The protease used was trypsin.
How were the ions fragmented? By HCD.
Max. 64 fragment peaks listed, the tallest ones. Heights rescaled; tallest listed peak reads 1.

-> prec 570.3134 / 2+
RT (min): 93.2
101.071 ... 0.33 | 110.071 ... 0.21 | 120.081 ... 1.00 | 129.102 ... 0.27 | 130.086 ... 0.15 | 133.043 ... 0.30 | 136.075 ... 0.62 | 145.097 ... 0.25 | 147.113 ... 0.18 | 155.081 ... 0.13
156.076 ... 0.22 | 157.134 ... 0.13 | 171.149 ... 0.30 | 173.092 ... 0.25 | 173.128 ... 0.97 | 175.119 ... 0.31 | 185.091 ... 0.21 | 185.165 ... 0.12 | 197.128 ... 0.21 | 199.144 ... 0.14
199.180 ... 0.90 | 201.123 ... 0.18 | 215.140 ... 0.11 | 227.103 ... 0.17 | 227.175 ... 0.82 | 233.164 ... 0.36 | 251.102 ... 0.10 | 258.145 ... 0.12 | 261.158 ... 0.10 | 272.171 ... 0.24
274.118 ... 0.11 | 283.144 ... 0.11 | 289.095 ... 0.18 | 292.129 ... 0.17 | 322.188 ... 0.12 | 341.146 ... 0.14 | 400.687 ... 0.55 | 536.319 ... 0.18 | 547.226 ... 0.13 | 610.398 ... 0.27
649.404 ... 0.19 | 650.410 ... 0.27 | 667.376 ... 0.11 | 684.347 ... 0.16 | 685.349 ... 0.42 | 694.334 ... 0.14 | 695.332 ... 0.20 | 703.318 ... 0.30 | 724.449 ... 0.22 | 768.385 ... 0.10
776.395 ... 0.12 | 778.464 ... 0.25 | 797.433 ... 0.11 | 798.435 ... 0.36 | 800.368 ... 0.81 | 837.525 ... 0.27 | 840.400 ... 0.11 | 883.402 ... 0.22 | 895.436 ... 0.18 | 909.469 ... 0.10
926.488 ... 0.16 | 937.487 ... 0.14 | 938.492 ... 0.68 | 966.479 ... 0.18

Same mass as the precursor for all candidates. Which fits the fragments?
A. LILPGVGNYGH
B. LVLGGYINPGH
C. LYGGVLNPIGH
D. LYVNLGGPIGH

(A)
The counts of b and y ions that match are 7 for A, 1 for B, 1 for C and 1 for D.

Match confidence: 0.98
Fragment assignments: {"199.180": "a2", "227.175": "b2", "800.368": "y8", "136.075": "imm(Y)", "400.687": "y8(2+)", "703.318": "y7", "156.076": "y1", "110.071": "imm(H)", "547.226": "y5", "274.118": "y5(2+)"}